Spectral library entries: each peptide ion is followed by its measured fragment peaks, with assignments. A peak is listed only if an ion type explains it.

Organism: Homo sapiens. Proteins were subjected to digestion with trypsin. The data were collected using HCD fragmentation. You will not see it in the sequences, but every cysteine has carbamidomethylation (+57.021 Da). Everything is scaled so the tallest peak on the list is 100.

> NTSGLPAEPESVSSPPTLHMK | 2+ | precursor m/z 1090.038
[169.098, 8] [int(PA)]
[216.098, 12] [b2+]
[298.140, 20] [int(PAE)]
[342.141, 28] [b4-H2O+]
[360.151, 21] [b4+]
[415.213, 9] [y3+]
[445.240, 18] [a5+]
[455.223, 16] [b5-H2O+]
[456.214, 7] [b5-NH3+]
[473.235, 18] [b5+]
[705.360, 6] [y13++]
[742.369, 6] [a8+]
[752.362, 6] [b8-H2O+]
[753.344, 11] [b8-NH3+]
[770.367, 11] [b8+]
[823.451, 54] [y7+]
[844.923, 6] [y16-H2O++]
[853.927, 25] [y16++]
[910.477, 14] [y8+]
[997.515, 22] [y9+]
[1081.527, 3] [precursor-NH3++]
[1096.586, 8] [y10+]
[1183.614, 11] [y11+]
[1392.694, 5] [y13-NH3+]
[1409.713, 100] [y13+]
[1538.748, 11] [y14+]
[1609.779, 3] [y15+]
[1610.791, 5] [y15+ 13C]
[1688.847, 3] [y16-H2O+]
[1689.823, 3] [y16-NH3+]
[1706.842, 73] [y16+]
Match probability: 0.99

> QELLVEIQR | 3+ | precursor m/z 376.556
[175.121, 51] [y1+]
[240.100, 12] [b2-H2O+]
[242.152, 5] [int(IQ)]
[258.111, 37] [b2+]
[285.170, 5] [y2-H2O+]
[286.153, 39] [y2-NH3+]
[303.180, 66] [y2+]
[353.184, 28] [b3-H2O+]
[354.166, 20] [b3-NH3+]
[371.195, 81] [b3+]
[416.265, 100] [y3+]
[466.269, 36] [b4-H2O+]
[484.281, 35] [b4+]
[527.297, 55] [y4-H2O+]
[545.309, 100] [y4+]
[583.350, 10] [b5+]
[644.380, 9] [y5+]
Match probability: 0.99